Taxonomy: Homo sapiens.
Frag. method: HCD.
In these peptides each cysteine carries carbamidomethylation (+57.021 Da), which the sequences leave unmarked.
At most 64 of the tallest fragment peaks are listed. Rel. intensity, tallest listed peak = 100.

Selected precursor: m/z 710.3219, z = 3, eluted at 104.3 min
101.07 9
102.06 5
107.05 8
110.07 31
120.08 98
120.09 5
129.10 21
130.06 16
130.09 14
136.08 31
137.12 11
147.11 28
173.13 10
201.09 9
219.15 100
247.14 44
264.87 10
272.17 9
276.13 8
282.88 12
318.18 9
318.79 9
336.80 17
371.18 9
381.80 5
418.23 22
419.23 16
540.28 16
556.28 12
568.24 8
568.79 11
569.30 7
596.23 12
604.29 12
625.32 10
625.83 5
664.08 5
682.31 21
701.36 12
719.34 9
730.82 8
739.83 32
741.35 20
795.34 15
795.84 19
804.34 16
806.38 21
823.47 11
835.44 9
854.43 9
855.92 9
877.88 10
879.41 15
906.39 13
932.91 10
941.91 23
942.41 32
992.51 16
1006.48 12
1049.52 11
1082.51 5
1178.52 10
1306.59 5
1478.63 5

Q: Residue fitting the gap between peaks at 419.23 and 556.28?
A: They sit 137.05 apart, and that matches histidine (H) (residue mass 137.06).

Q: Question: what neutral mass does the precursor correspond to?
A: From (m/z − 1.00728) × 3 we get 2127.944 Da.

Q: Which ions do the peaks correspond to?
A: 219.15 -> a2, 120.08 -> immonium F, 247.14 -> b2, 739.83 -> y15²⁺, 942.41 -> y19²⁺ isotope, 136.08 -> immonium Y, 110.07 -> immonium H, 147.11 -> y1, 941.91 -> y19²⁺, 682.31 -> y14²⁺, 806.38 -> y7, 129.10 -> y1-H2O, 795.84 -> y16-NH3²⁺, 419.23 -> y4, 804.34 -> y16²⁺, 795.34 -> y16-H2O²⁺, 130.09 -> y1-NH3, 906.39 -> y18²⁺, 1006.48 -> y9, 556.28 -> y5, 1178.52 -> y11, 932.91 -> y19-H2O²⁺, 877.88 -> y17²⁺, 719.34 -> y6, 101.07 -> immonium Q, 318.18 -> b3, 276.13 -> internal-AGF, 730.82 -> y15-H2O²⁺, 102.06 -> immonium E, 1478.63 -> y15, 1306.59 -> y13

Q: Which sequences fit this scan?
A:
  FVAGFEDGGAGDSLSYHSGQK 0.99

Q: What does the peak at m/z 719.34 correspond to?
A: It is y6 at m/z 719.34: the last 6 residues (YHSGQK), charge 1+.

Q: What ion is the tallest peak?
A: The ion observed at m/z 219.15 is a2. It represents the first 2 residues (FV), charge 1+, minus CO.